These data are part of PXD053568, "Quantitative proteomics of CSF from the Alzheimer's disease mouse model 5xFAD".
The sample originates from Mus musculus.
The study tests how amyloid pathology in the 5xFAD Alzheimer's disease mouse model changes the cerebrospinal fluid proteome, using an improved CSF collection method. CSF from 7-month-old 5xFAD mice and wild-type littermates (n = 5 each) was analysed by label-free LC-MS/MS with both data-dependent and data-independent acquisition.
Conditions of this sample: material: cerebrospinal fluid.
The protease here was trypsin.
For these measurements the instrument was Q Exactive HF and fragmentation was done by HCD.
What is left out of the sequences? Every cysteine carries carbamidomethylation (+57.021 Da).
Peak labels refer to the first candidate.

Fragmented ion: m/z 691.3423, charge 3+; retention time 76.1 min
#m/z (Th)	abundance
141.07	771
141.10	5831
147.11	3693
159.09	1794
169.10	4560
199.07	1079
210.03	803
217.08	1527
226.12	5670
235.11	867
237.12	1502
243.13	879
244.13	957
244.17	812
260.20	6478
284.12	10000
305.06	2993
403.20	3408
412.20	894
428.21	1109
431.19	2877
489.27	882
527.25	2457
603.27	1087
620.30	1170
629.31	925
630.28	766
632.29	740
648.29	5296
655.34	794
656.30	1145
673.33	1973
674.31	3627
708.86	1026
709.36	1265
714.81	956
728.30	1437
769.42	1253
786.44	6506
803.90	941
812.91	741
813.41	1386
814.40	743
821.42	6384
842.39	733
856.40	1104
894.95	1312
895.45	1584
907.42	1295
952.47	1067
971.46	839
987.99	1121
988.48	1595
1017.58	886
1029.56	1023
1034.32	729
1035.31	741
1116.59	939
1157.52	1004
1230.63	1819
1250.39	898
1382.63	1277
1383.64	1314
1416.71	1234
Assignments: 284.12 [b3] | 786.44 [y7] | 260.20 [y2] | 821.42 [y14^2+] | 141.10 [a2] | 226.12 [internal PQ] | 169.10 [b2] | 147.11 [y1] | 403.20 [a4] | 431.19 [b4] | 527.25 [internal PSLND] | 1230.63 [y11] | 159.09 [imm W] | 988.48 [y17^2+ isotope] | 895.45 [y15^2+ isotope] | 728.30 [internal PQWNSD] | 813.41 [y14-NH3^2+ isotope] | 1383.64 [b12] | 894.95 [y15^2+] | 709.36 [y12^2+ isotope] | 1416.71 [y12] | 656.30 [b6] | 987.99 [y17^2+] | 428.21 [internal SDKP] | 952.47 [y16^2+] | 708.86 [y12^2+] | 1029.56 [y9] | 244.13 [internal DK] | 1116.59 [y10] | 412.20 [internal PQW] | 812.91 [y14-NH3^2+] | 842.39 [b7]
Top hit: PADFPQWNSDKPSLNDIK, firm, 99%
Modifications: none
Formula: C93H138N24O30
Precursor error: +1.9 ppm
Bond coverage: 12 of 17
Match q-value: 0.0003
Protein's organism: Mus musculus
Residues the ladder does not order: P5-Q6, D10-K11, S13-D16